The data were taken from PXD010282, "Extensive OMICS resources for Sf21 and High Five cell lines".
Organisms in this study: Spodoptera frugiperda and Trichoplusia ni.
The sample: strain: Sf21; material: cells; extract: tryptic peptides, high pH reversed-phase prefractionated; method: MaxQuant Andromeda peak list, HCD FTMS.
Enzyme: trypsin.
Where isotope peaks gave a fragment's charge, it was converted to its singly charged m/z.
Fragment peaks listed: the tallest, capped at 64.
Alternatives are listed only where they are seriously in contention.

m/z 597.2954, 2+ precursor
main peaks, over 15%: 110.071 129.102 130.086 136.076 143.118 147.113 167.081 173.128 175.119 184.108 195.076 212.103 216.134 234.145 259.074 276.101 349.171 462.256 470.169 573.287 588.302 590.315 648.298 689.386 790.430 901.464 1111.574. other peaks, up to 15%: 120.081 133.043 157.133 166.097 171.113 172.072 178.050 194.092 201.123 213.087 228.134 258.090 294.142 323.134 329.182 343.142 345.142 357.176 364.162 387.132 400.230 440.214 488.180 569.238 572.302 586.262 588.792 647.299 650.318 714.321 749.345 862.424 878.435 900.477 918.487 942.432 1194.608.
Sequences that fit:
1. QM[+15.9949]QTVQLDSK (99%)
Modified residues: oxidation on M2
Error: +0.4 ppm
Matched intensity: 57%
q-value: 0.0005
Ion assignments: y1-H2O+ (129.102), y1-NH3+ (130.086), y1+ (147.113), internal TV-CO (173.128), internal TV (201.123), b2-CH4SO+ (212.103), y2-H2O+ (216.134), internal VQ (228.134), y2+ (234.145), b2-H2O+ (258.090), b2-NH3+ (259.074), b2+ (276.101), internal QTV (329.182), y3+ (349.171), internal QLD (357.176), b3-NH3+ (387.132), y4+ (462.256), b4-NH3+ (488.180), y5-H2O+ (572.302), y5-NH3+ (573.287), b5-H2O+ (586.262), y5+ (590.315), y6+ (689.386), b6-H2O+ (714.321), y7+ (790.430), y8-H2O+ (900.477), y8-NH3+ (901.464), y8+ (918.487), b8-H2O+ (942.432)